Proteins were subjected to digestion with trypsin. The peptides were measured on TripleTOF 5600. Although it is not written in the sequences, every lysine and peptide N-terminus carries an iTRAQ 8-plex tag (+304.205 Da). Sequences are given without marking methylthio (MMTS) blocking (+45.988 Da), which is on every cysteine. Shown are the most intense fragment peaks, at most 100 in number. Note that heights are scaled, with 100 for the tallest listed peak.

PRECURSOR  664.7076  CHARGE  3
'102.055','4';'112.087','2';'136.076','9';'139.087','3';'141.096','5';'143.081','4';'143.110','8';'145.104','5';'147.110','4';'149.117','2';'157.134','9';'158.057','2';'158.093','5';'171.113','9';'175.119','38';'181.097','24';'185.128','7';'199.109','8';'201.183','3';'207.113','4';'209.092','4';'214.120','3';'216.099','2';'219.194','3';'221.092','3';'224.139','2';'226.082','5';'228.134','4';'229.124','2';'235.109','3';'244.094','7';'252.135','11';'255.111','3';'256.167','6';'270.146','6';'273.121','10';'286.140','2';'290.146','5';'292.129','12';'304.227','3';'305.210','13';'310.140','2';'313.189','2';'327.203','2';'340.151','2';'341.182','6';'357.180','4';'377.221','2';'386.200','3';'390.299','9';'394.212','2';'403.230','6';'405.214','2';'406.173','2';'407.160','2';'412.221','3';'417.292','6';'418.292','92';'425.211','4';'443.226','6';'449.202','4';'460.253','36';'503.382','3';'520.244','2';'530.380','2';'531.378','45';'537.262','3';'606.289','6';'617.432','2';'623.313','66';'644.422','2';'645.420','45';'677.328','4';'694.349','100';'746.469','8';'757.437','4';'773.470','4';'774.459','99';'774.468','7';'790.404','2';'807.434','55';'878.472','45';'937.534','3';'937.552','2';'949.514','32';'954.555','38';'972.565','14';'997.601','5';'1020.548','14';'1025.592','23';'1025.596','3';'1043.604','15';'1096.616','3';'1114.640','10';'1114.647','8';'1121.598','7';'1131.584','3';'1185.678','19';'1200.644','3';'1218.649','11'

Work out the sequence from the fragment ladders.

For precursor m/z 664.7076 and charge 3+: neutral mass 1991.101 Da.

y ions in order from the C-terminus, measured from water plus a proton (19.018):
y1 175.119: +156.101 = R
y2 290.146: +115.027 = D
y3 403.230: +113.084 = L/I
y4 460.253: +57.023 = G
y5 623.313: +163.060 = Y
y6 694.349: +71.036 = A
y7 807.434: +113.085 = L/I
y8 878.472: +71.038 = A
y9 949.514: +71.042 = A
y10 1020.548: +71.034 = A
y11 1121.598: +101.050 = T
y12 1218.649: +97.051 = P
Step from the final y ion to the whole peptide (MH+): 773.46 = a gap of unknown composition

The b-ion series, read from the N-terminus, with a start of 1.007 (one proton):
b1 418.292: +417.285 = L/I with the terminal +304.21
b2 531.378: +113.086 = L/I
b3 645.420: +114.042 = N
b4 774.468: +129.048 = E
b6 972.565: +198.097 = tentatively P + T, order unknown
b7 1043.604: +71.039 = A
b8 1114.640: +71.036 = A
b9 1185.678: +71.038 = A

The peptide that matches is IINEPTAAAIAYGLDR, with a calculated mass of 1991.099 Da. The ladders do not distinguish L from I.

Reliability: near certain, 99%
Explained peaks: 694.349 is y6; 418.292 is b1; 623.313 is y5; 807.434 is y7; 531.378 is b2; 645.420 is b3; 878.472 is y8; 954.555 is b6-H2O; 175.119 is y1; 460.253 is y4; 949.514 is y9; 181.097 is internal-PT-H2O; 1025.592 is b7-H2O; 1185.678 is b9; 1043.604 is b7; 1020.548 is y10; 972.565 is b6; 305.210 is tag ion; 292.129 is internal-AYG; 1218.649 is y12; 252.135 is internal-PTA-H2O; 273.121 is y2-NH3; 1114.640 is b8; 171.113 is internal-GL; 390.299 is a1; 136.076 is Imm-Y; 157.134 is internal-AI-CO; 199.109 is internal-PT; 746.469 is a4; 774.468 is b4; 244.094 is internal-NE; 185.128 is internal-AI; 1121.598 is y11; 270.146 is internal-PTA; 341.182 is internal-PTAA; 443.226 is y4-NH3; 403.230 is y3; 256.167 is internal-AAI; 606.289 is y5-NH3; 158.093 is y1-NH3; 226.082 is internal-NE-H2O; 290.146 is y2; 757.437 is b4-NH3; 207.113 is internal-AY-CO; 102.055 is Imm-E; 228.134 is internal-IN; 357.180 is internal-INE; 677.328 is y6-NH3; 143.081 is internal-AA; 449.202 is internal-YGLD; 503.382 is a2; 1200.644 is y12-H2O; 221.092 is internal-YG; 386.200 is y3-NH3; 1096.616 is b8-H2O; 412.221 is internal-PTAAA; 235.109 is internal-AY; 214.120 is internal-AAA; 405.214 is internal-IAYG; 327.203 is internal-AAAI; 617.432 is a3; 286.140 is internal-GLD; 112.087 is Imm-R-NH3; 216.099 is internal-NE-CO; 790.404 is y7-NH3